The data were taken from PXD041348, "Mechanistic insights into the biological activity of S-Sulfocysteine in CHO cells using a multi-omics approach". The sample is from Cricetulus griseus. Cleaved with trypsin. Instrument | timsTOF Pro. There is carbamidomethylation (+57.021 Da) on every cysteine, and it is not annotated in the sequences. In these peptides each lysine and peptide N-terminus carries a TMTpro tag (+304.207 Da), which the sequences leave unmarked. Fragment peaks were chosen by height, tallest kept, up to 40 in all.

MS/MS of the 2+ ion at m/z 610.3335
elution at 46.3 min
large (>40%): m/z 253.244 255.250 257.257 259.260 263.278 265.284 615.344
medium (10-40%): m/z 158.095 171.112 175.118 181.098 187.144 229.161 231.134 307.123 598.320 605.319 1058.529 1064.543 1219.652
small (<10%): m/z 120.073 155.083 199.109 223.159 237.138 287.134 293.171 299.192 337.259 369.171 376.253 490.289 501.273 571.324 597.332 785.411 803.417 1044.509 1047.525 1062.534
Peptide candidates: {"ANDPTIER": "near certain"}
Modifications: only the fixed ones
Theoretical neutral mass: 1218.6529 Da
Cleavages seen: 5 of 7
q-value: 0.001
Observed mass: 1218.652 Da
Termini: one end was not made by the enzyme
Fragment assignments:
y1	175.118
y2-NH3	287.134
b1	376.253
b2	490.289
y5-H2O	597.332
y5-NH3	598.320
b3	605.319
y5	615.344
b5-H2O	785.411
b5	803.417
prec	1219.652